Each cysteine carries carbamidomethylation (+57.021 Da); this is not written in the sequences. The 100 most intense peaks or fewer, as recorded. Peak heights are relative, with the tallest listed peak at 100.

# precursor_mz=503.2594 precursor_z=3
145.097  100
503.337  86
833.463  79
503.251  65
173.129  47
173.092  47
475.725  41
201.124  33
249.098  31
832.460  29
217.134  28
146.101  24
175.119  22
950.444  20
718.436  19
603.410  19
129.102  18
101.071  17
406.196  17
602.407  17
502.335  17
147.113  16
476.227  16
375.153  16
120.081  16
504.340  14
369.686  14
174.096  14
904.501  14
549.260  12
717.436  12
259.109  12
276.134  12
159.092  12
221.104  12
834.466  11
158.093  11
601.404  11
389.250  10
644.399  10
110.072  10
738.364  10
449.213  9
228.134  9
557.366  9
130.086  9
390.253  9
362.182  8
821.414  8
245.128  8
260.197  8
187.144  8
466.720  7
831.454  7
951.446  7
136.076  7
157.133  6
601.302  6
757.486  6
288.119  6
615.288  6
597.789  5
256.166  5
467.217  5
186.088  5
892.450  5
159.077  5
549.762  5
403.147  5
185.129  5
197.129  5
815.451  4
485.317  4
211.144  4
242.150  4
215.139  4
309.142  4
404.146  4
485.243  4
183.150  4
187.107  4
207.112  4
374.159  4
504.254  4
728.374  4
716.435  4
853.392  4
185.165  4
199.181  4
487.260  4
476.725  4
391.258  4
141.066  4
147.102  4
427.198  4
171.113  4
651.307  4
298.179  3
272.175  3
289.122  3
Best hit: SIIPFPDHNQSPR
Confidence: confident, 99%
Chemical formula: C67H102N20O20 | Theoretical neutral mass: 1506.7579 Da | Mass error: -1.0 ppm | Cleavages seen: 10 of 12 | Species: Saccharomyces cerevisiae | Observed mass: 1506.756 Da
Explained peaks: 175.119 [y1], 272.175 [y2], 487.260 [y4], 601.302 [y5], 738.364 [y6], 369.686 [y6++], 853.392 [y7], 427.198 [y7++], 950.444 [y8], 475.725 [y8++], 549.260 [y9++], 597.789 [y10++], 201.124 [b2], 158.093 [y1-NH3], 466.720 [y8-H2O++], 173.129 [a2], 101.071 [imm. Q], 110.072 [imm. H], 120.081 [imm. F], 476.227 [y8++ iso1], 476.725 [y8++ iso2], 549.762 [y9++ iso1], 951.446 [y8 iso1]

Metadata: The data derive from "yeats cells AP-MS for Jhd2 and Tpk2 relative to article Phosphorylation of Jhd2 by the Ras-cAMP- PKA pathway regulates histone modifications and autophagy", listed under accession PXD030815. Species: Saccharomyces cerevisiae. Recorded for this sample: material: affinity-purified protein complexes from cell lysate; medium: YPD rich medium; time: grown to OD600 1.0; extract: anti-FLAG or IgG bead affinity purification, on-bead trypsin digest. Proteolytic enzyme: trypsin. Instrument used: Q Exactive HF. Fragmentation used: HCD.